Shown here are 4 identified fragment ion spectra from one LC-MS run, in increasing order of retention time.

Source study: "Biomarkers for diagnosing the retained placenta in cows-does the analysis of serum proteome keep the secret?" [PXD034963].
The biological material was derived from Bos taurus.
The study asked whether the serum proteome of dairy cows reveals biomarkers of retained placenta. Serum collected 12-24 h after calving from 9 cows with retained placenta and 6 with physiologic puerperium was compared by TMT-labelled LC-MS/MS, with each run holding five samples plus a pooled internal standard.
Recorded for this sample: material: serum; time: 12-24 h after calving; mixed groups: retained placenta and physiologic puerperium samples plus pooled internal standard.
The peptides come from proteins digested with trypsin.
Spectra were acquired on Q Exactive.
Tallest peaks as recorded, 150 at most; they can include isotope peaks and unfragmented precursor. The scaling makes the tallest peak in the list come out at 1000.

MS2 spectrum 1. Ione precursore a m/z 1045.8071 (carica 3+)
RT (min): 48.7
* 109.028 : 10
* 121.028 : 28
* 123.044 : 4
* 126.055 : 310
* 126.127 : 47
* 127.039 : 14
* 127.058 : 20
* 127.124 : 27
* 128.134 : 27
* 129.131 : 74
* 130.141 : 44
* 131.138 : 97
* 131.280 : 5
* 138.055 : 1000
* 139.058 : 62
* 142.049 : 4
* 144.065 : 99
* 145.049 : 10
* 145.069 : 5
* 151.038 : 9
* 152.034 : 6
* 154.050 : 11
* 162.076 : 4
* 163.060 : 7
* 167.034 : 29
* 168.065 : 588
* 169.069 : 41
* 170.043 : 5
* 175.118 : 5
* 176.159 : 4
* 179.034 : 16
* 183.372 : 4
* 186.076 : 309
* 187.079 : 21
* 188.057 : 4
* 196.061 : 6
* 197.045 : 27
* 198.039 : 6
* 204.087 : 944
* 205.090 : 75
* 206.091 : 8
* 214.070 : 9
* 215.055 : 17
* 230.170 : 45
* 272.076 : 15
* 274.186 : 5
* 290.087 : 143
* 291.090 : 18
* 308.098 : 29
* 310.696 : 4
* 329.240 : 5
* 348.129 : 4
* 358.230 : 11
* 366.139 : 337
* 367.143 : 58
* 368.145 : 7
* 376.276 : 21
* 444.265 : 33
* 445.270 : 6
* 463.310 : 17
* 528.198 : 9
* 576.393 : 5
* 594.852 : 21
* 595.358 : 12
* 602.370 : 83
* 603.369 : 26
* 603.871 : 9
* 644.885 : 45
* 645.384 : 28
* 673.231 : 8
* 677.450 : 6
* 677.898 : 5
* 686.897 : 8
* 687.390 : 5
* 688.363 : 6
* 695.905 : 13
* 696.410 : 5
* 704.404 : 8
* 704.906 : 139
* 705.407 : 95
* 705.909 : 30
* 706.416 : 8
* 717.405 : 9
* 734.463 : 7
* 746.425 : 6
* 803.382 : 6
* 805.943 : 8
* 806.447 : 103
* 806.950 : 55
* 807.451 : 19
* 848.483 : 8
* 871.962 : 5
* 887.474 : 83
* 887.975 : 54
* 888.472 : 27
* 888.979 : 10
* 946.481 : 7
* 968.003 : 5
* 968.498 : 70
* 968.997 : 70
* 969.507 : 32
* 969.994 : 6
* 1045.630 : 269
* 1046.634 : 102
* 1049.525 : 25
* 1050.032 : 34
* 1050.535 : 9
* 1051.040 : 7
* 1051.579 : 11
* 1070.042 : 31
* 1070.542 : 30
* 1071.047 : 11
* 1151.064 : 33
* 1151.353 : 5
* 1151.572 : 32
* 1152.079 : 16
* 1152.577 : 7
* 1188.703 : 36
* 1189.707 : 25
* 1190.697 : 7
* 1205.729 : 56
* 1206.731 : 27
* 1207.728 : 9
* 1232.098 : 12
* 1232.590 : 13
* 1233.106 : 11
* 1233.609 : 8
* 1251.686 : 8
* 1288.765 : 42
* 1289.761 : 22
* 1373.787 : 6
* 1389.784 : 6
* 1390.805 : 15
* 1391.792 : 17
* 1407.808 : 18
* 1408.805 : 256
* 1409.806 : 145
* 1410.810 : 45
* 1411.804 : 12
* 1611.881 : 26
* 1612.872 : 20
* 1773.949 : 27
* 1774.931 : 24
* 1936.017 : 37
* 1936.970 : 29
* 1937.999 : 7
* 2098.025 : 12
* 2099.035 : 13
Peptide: [TMT6plex]-QN[Glycan:HexNAc4Hex5NeuGc1]GTLSK[TMT6plex] (90%)
Peak identities: 376.28: y1+; 463.31: y2+; 358.23: b1+; 138.06: HexNAc fragment; 144.07: HexNAc fragment; 168.07: HexNAc-2H2O; 186.08: HexNAc-H2O; 204.09: HexNAc; 290.09: NeuGc-H2O; 308.10: NeuGc; 366.14: HexHexNAc; 704.91: Y1++; 806.45: Y2++; 887.47: Y3++; 968.50: Y4++; 1049.53: Y5++; 1205.73: Y0+; 1408.81: Y1+; 1611.88: Y2+; 1773.95: Y3+; 1936.02: Y4+; 2098.03: Y5+; 230.17: intact tag; 126.13: reporter; 127.12: reporter; 128.13: reporter; 129.13: reporter; 130.14: reporter; 131.14: reporter; 139.06: HexNAc fragment isotope; 145.07: HexNAc fragment isotope; 169.07: HexNAc-2H2O isotope; 187.08: HexNAc-H2O isotope; 205.09: HexNAc isotope; 206.09: HexNAc 2nd isotope; 291.09: NeuGc-H2O isotope; 367.14: HexHexNAc isotope; 368.15: HexHexNAc 2nd isotope; 705.41: Y1++ isotope; 705.91: Y1++ 2nd isotope; 706.42: Y1++ 3rd isotope; 806.95: Y2++ isotope; 807.45: Y2++ 2nd isotope; 887.98: Y3++ isotope; 888.47: Y3++ 2nd isotope; 888.98: Y3++ 3rd isotope; 969.00: Y4++ isotope; 969.51: Y4++ 2nd isotope; 1050.03: Y5++ isotope; 1050.54: Y5++ 2nd isotope; 1051.04: Y5++ 3rd isotope; 1206.73: Y0+ isotope; 1207.73: Y0+ 2nd isotope; 1409.81: Y1+ isotope; 1410.81: Y1+ 2nd isotope; 1411.80: Y1+ 3rd isotope; 1612.87: Y2+ isotope; 2099.04: Y5+ isotope

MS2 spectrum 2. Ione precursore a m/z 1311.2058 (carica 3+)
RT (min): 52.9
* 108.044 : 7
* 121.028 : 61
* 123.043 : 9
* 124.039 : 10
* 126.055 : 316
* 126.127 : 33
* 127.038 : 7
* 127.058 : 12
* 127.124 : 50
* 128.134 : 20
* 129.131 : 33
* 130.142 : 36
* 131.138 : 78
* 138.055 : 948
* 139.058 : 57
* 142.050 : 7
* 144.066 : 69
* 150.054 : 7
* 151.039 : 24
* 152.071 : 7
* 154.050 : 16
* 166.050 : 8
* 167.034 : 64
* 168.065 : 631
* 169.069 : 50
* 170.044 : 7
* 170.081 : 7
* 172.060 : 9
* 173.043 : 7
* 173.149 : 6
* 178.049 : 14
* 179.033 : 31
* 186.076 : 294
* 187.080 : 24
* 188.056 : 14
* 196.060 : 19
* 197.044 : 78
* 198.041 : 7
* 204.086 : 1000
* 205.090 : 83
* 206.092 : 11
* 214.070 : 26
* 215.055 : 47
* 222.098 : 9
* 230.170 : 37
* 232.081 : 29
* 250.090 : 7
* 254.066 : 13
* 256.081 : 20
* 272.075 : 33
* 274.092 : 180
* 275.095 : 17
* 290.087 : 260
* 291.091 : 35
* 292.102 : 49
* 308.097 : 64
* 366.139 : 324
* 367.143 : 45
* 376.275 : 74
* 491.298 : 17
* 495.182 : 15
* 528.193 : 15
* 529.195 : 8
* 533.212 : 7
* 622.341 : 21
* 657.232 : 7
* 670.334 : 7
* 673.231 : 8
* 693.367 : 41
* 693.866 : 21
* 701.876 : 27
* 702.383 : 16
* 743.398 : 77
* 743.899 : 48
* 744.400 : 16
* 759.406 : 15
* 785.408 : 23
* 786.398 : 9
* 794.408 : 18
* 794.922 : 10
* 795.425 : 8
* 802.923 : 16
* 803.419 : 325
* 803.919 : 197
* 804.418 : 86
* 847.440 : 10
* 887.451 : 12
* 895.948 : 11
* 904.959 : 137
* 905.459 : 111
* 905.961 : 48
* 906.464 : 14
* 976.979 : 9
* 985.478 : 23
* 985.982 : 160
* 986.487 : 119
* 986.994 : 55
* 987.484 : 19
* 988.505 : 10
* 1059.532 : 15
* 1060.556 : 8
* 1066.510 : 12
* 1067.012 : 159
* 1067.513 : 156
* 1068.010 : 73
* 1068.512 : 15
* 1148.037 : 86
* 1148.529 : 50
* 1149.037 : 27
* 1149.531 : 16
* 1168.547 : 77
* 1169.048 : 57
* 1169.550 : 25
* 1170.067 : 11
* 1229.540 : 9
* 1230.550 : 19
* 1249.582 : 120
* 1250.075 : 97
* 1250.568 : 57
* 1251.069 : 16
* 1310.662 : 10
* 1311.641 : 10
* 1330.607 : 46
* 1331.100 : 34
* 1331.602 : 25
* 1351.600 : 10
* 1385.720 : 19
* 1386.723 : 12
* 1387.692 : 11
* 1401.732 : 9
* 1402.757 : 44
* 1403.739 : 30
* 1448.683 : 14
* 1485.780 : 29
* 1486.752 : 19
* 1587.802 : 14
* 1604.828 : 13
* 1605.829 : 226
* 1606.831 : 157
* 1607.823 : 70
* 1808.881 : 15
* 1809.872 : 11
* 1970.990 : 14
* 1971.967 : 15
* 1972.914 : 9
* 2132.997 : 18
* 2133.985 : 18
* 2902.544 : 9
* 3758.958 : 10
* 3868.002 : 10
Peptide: [TMT6plex]-N[Glycan:HexNAc4Hex5NeuAc1NeuGc2]ATQHMDK[TMT6plex] as its M+1 isotope (90%)
Peak identities: 376.28: y1+; 491.30: y2+; 622.34: y3+; 759.41: y4+; 887.45: y5+; 988.51: y6+; 1059.53: y7+; 138.06: HexNAc fragment; 144.07: HexNAc fragment; 168.07: HexNAc-2H2O; 186.08: HexNAc-H2O; 204.09: HexNAc; 274.09: NeuAc-H2O; 290.09: NeuGc-H2O; 292.10: NeuAc; 308.10: NeuGc; 366.14: HexHexNAc; 528.19: Hex2HexNAc; 701.88: Y0++; 803.42: Y1++; 904.96: Y2++; 985.98: Y3++; 1067.01: Y4++; 1148.04: Y5++; 1402.76: Y0+; 1605.83: Y1+; 1808.88: Y2+; 1970.99: Y3+; 2133.00: Y4+; 230.17: intact tag; 126.13: reporter; 127.12: reporter; 128.13: reporter; 129.13: reporter; 130.14: reporter; 131.14: reporter; 139.06: HexNAc fragment isotope; 169.07: HexNAc-2H2O isotope; 187.08: HexNAc-H2O isotope; 205.09: HexNAc isotope; 206.09: HexNAc 2nd isotope; 275.10: NeuAc-H2O isotope; 291.09: NeuGc-H2O isotope; 367.14: HexHexNAc isotope; 529.20: Hex2HexNAc isotope; 702.38: Y0++ isotope; 803.92: Y1++ isotope; 804.42: Y1++ 2nd isotope; 905.46: Y2++ isotope; 905.96: Y2++ 2nd isotope; 906.46: Y2++ 3rd isotope; 986.49: Y3++ isotope; 986.99: Y3++ 2nd isotope; 1067.51: Y4++ isotope; 1068.01: Y4++ 2nd isotope; 1068.51: Y4++ 3rd isotope; 1148.53: Y5++ isotope; 1149.04: Y5++ 2nd isotope; 1149.53: Y5++ 3rd isotope; 1606.83: Y1+ isotope; 1607.82: Y1+ 2nd isotope; 1809.87: Y2+ isotope; 2133.99: Y4+ isotope

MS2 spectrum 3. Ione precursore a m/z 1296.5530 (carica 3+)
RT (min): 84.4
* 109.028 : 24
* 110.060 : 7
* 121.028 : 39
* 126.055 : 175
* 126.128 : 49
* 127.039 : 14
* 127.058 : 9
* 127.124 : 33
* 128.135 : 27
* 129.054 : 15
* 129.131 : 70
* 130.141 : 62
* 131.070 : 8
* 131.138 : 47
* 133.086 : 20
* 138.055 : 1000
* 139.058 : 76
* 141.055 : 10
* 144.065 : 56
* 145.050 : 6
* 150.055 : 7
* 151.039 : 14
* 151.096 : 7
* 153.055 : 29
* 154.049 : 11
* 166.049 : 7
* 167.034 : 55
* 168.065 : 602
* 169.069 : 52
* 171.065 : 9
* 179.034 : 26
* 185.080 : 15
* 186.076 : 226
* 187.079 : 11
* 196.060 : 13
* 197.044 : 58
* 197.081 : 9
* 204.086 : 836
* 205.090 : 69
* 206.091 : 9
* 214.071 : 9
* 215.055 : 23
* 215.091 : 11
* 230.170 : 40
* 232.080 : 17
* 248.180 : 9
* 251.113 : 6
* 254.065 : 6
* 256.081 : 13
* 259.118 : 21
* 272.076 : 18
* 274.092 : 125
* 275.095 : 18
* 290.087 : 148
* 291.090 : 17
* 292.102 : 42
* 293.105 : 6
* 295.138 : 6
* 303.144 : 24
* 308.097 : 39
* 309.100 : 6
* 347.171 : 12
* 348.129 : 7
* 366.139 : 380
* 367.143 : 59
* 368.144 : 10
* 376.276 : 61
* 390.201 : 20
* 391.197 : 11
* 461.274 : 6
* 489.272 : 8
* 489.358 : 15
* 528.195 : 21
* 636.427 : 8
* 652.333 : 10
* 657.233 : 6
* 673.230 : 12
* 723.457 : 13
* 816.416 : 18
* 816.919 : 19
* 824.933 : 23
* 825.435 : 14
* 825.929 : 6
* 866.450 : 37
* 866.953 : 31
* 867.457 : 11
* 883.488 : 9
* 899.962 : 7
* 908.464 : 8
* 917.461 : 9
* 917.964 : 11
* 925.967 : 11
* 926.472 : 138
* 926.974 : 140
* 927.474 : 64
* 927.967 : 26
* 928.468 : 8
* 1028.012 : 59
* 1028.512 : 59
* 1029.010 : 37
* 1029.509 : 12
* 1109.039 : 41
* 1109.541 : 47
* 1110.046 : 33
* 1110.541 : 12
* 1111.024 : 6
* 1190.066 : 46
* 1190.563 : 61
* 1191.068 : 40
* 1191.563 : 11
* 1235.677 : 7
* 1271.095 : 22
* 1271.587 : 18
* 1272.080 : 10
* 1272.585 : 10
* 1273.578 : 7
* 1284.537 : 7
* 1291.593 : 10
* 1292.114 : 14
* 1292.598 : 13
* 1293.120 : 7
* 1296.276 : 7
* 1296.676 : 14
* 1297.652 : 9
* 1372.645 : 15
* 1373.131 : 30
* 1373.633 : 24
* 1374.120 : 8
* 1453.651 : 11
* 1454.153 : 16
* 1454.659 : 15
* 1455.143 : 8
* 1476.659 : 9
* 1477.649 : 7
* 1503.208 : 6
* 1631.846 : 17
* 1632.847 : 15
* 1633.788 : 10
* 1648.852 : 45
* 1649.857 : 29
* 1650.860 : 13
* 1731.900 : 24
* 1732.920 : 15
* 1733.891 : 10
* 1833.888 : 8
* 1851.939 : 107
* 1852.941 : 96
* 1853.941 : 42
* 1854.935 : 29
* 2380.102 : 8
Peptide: [TMT6plex]-C[Carbamidomethyl]VYNC[Carbamidomethyl]SFIK[TMT6plex] carrying about 2239 Da of N-glycan of unsettled composition (90%)
Peak identities: 376.28: y1+; 489.36: y2+; 723.46: y4+; 390.20: b1+; 866.45: y5-NH3+; 138.06: HexNAc fragment; 144.07: HexNAc fragment; 168.07: HexNAc-2H2O; 186.08: HexNAc-H2O; 204.09: HexNAc; 366.14: HexHexNAc; 528.20: Hex2HexNAc; 824.93: Y0++; 926.47: Y1++; 1028.01: Y2++; 1109.04: Y3++; 1190.07: Y4++; 1271.10: Y5++; 1648.85: Y0+; 1851.94: Y1+; 230.17: intact tag; 126.13: reporter; 127.12: reporter; 128.14: reporter; 129.13: reporter; 130.14: reporter; 131.14: reporter; 139.06: HexNAc fragment isotope; 169.07: HexNAc-2H2O isotope; 187.08: HexNAc-H2O isotope; 205.09: HexNAc isotope; 206.09: HexNAc 2nd isotope; 367.14: HexHexNAc isotope; 368.14: HexHexNAc 2nd isotope; 825.44: Y0++ isotope; 825.93: Y0++ 2nd isotope; 867.46: y5-NH3+ isotope; 926.97: Y1++ isotope; 927.47: Y1++ 2nd isotope; 1028.51: Y2++ isotope; 1029.01: Y2++ 2nd isotope; 1029.51: Y2++ 3rd isotope; 1109.54: Y3++ isotope; 1110.05: Y3++ 2nd isotope; 1110.54: Y3++ 3rd isotope; 1190.56: Y4++ isotope; 1191.07: Y4++ 2nd isotope; 1191.56: Y4++ 3rd isotope; 1271.59: Y5++ isotope; 1272.08: Y5++ 2nd isotope; 1272.59: Y5++ 3rd isotope; 1649.86: Y0+ isotope; 1650.86: Y0+ 2nd isotope; 1852.94: Y1+ isotope; 1853.94: Y1+ 2nd isotope; 1854.94: Y1+ 3rd isotope

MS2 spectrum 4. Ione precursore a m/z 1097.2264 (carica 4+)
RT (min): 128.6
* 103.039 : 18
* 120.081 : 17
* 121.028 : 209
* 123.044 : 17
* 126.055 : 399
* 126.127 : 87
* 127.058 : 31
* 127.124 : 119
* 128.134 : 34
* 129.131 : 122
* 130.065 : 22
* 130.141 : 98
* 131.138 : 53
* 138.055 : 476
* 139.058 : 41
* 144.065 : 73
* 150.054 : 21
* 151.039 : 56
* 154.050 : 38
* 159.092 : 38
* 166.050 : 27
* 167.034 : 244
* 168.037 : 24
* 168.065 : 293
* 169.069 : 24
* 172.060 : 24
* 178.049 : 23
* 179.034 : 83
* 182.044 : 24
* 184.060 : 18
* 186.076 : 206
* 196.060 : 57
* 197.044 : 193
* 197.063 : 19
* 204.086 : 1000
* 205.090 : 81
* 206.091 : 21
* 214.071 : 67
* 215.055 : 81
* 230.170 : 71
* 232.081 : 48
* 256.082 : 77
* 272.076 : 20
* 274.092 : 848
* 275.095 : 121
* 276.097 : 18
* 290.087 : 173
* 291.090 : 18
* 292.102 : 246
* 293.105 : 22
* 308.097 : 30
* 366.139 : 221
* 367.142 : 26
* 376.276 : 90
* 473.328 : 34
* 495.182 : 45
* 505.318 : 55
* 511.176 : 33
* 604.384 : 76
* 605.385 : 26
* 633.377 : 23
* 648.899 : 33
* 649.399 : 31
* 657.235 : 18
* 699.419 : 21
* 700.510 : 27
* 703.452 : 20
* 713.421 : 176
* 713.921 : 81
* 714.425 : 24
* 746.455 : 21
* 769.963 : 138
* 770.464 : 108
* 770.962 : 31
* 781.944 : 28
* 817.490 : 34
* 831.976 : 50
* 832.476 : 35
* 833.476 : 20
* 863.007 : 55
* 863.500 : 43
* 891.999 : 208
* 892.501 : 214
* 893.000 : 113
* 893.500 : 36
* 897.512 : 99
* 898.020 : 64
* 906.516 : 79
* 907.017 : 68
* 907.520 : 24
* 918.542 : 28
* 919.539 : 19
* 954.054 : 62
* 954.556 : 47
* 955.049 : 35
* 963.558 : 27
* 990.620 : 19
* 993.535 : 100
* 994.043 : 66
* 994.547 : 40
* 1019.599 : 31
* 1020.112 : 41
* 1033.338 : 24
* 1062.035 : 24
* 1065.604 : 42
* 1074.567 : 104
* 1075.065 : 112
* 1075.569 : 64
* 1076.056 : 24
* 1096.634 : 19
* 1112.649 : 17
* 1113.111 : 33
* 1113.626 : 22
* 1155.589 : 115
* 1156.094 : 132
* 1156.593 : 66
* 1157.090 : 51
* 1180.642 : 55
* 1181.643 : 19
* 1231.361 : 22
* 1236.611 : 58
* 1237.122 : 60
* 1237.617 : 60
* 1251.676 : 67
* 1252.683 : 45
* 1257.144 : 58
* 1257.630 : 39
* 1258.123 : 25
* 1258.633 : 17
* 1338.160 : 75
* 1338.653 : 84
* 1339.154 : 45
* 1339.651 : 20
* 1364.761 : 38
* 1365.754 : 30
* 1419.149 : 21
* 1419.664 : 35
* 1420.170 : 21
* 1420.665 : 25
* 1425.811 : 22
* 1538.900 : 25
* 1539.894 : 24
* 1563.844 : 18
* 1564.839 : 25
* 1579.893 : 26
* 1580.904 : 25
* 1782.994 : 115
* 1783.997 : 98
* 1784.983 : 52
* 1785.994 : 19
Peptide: [TMT6plex]-FNLTEIQEK[TMT6plex], glycosylated (about 2806 Da of glycan, composition uncertain) (90%)
Peak identities: 376.28: y1+; 505.32: y2+; 633.38: y3+; 746.46: y4+; 138.06: HexNAc fragment; 144.07: HexNAc fragment; 168.07: HexNAc-2H2O; 186.08: HexNAc-H2O; 204.09: HexNAc; 274.09: NeuAc-H2O; 292.10: NeuAc; 366.14: HexHexNAc; 657.24: HexHexNAcNeuAc; 892.00: Y1++; 993.54: Y2++; 1074.57: Y3++; 1155.59: Y4++; 1236.61: Y5++; 1782.99: Y1+; 120.08: Imm-F; 230.17: intact tag; 126.13: reporter; 127.12: reporter; 128.13: reporter; 129.13: reporter; 130.14: reporter; 131.14: reporter; 139.06: HexNAc fragment isotope; 169.07: HexNAc-2H2O isotope; 205.09: HexNAc isotope; 206.09: HexNAc 2nd isotope; 275.10: NeuAc-H2O isotope; 276.10: NeuAc-H2O 2nd isotope; 293.11: NeuAc isotope; 367.14: HexHexNAc isotope; 892.50: Y1++ isotope; 893.00: Y1++ 2nd isotope; 893.50: Y1++ 3rd isotope; 994.04: Y2++ isotope; 994.55: Y2++ 2nd isotope; 1075.07: Y3++ isotope; 1075.57: Y3++ 2nd isotope; 1156.09: Y4++ isotope; 1156.59: Y4++ 2nd isotope; 1157.09: Y4++ 3rd isotope; 1237.12: Y5++ isotope; 1237.62: Y5++ 2nd isotope; 1784.00: Y1+ isotope